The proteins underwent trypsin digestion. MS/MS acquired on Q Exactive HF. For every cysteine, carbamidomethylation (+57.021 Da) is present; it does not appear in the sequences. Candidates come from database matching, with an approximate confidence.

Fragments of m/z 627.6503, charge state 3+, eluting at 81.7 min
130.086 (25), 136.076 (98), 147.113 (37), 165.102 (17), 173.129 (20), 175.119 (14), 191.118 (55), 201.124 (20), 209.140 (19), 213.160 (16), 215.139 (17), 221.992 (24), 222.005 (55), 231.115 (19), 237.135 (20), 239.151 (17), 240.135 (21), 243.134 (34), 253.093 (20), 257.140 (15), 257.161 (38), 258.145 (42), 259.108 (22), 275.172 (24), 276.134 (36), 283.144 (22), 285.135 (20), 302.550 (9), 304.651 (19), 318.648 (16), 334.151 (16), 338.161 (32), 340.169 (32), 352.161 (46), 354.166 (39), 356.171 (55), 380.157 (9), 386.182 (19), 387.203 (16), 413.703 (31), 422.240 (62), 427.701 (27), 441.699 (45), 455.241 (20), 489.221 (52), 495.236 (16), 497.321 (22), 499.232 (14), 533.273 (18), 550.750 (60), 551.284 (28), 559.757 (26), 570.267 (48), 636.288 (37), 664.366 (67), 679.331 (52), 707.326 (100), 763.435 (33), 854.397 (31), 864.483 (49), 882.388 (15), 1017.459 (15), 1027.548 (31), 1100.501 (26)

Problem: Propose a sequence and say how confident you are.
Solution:
1. AFHVDHFYTVLEFQK 0.99

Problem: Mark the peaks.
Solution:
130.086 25 y1-NH3
136.076 98 imm. Y
147.113 37 y1
165.102 17 ?
173.129 20 TV-CO internal
175.119 14 ?
191.118 55 a2
201.124 20 TV internal
209.140 19 HV-CO internal
213.160 16 VL internal
215.139 17 LE-CO internal
221.992 24 ?
222.005 55 ?
231.115 19 ?
237.135 20 HV internal
239.151 17 ?
240.135 21 ?
243.134 34 LE internal
253.093 20 DH internal
257.140 15 FH-CO internal
257.161 38 y2-H2O
258.145 42 y2-NH3
259.108 22 ?
275.172 24 y2
276.134 36 FQ internal
283.144 22 ?
285.135 20 FH internal
302.550 9 ?
304.651 19 ?
318.648 16 ?
334.151 16 ?
338.161 32 b3-H2O
340.169 32 ?
352.161 46 HVD internal
354.166 39 b6^2
356.171 55 b3
380.157 9 ?
386.182 19 ?
387.203 16 ?
413.703 31 ?
422.240 62 y3
427.701 27 b7^2
441.699 45 ?
455.241 20 b4
489.221 52 HVDH internal
495.236 16 ?
497.321 22 ?
499.232 14 FHVD internal
533.273 18 y4-H2O
550.750 60 b9-H2O^2
551.284 28 y4
559.757 26 b9^2
570.267 48 b5
636.288 37 ?
664.366 67 y5
679.331 52 a6
707.326 100 b6
763.435 33 y6
854.397 31 b7
864.483 49 y7
882.388 15 ?
1017.459 15 b8
1027.548 31 y8
1100.501 26 b9-H2O